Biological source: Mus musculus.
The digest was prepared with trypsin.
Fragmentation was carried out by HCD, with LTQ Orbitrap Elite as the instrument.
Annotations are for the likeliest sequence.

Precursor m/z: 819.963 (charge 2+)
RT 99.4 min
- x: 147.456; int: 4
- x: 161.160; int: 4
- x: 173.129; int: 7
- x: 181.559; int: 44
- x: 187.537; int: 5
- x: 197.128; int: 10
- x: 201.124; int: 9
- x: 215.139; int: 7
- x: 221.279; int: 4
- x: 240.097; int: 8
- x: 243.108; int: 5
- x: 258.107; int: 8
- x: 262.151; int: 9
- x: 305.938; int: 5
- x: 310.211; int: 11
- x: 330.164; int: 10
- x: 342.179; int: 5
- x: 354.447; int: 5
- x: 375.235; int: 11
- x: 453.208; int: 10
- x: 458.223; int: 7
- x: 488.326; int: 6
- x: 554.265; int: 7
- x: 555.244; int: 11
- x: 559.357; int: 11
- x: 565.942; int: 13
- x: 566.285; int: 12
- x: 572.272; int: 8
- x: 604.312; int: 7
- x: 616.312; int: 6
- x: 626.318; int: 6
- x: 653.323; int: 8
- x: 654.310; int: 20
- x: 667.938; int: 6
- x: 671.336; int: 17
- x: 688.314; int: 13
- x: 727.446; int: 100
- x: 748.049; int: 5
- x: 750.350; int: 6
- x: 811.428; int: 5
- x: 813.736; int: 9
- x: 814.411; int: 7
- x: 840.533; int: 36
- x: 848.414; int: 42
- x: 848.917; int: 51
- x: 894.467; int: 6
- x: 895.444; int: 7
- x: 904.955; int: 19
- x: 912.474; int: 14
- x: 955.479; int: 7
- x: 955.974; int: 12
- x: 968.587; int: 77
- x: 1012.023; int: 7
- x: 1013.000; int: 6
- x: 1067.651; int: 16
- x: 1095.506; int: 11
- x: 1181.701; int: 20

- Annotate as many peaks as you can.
  262.151 (y2+), 375.235 (y3+), 488.326 (y4+), 559.357 (y5+), 727.446 (y7+), 840.533 (y8+), 968.587 (y9+), 1067.651 (y10+), 1181.701 (y11+), 201.124 (b2+), 330.164 (b3+), 458.223 (b4+), 572.272 (b5+), 671.336 (b6+), 912.474 (b8+), 554.265 (b5-H2O+), 555.244 (b5-NH3+), 653.323 (b6-H2O+), 654.310 (b6-NH3+), 894.467 (b8-H2O+), 895.444 (b8-NH3+), 173.129 (a2+), 240.097 (int. EQ-H2O), 243.108 (int. QN), 258.107 (int. EQ), 342.179 (int. QNV)

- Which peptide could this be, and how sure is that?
  * SLEQNVQLPAALLSR (confidence 99%)

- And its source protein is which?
  DNA replication licensing factor MCM7 (Mcm7, Q61881), residues 500 to 514.

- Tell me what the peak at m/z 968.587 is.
  The m/z 968.587 peak is y9+, meaning the last 9 residues (QLPAALLSR), charge 1+.

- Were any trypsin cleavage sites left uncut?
  No, none.

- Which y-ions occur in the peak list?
  y2, y3, y4, y5, y7, y8, y9, y10 and y11.